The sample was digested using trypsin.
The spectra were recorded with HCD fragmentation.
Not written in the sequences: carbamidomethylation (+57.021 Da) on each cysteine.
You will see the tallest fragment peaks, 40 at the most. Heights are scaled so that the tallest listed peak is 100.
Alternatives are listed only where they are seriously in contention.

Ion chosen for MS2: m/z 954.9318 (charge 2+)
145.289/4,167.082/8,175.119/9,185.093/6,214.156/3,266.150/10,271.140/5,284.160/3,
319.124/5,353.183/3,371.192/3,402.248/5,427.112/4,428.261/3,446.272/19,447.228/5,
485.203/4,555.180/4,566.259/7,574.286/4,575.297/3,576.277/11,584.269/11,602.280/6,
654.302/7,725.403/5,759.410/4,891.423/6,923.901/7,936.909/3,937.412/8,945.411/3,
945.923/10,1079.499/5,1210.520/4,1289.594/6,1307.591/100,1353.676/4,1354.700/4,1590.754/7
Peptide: SSGSPSVPMSTSIDEGGASR - 90%
Modified residues: none | Elemental formula: C75H125N23O33S | Monoisotopic mass: 1907.8531 Da | Error: -2.1 ppm
Fragment annotation: 167.082 -> internal SP-H2O, 175.119 -> y1, 185.093 -> internal SP, 266.150 -> internal PSV-H2O, 284.160 -> internal PSV, 319.124 -> b4, 371.192 -> internal SPSV, 447.228 -> y5, 485.203 -> b6-H2O, 574.286 -> a7, 576.277 -> y6, 584.269 -> b7-H2O, 602.280 -> b7, 654.302 -> y13(2+), 891.423 -> y9, 945.923 -> parent-H2O(2+), 1079.499 -> y11, 1210.520 -> y12, 1289.594 -> y13-H2O, 1307.591 -> y13, 1590.754 -> y16